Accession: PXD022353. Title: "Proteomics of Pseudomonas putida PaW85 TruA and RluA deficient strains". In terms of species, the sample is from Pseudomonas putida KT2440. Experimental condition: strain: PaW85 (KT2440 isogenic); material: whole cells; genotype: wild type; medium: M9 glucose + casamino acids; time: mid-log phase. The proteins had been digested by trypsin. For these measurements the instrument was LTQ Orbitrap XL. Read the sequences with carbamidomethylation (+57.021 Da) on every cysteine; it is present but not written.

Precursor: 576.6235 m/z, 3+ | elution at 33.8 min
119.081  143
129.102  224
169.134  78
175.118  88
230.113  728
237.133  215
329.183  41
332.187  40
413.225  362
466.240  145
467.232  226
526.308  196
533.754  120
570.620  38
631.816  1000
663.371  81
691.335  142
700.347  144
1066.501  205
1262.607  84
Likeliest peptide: TQVHPVSSNDHIHTR [0.99]
Mods: none; Matched intensity: 88%; Protein match: Deoxyguanosinetriphosphate triphosphohydrolase-like protein (dgt, Q88L33); Location: 47-61; Species: Pseudomonas putida; Residues the ladder does not order: T1-Q2, P5-V6, S7-D10, H13-T14
Ions assigned: y1 = 175.118, b2 = 230.113, internal-VH = 237.133, b3 = 329.183, y5^2 = 332.187, y3 = 413.225, b4 = 466.240, y12^3 = 467.232, y4 = 526.308, y9^2 = 533.754, precursor-H2O^3 = 570.620, y11^2 = 631.816, y5 = 663.371, y12-H2O^2 = 691.335, y12^2 = 700.347, y9 = 1066.501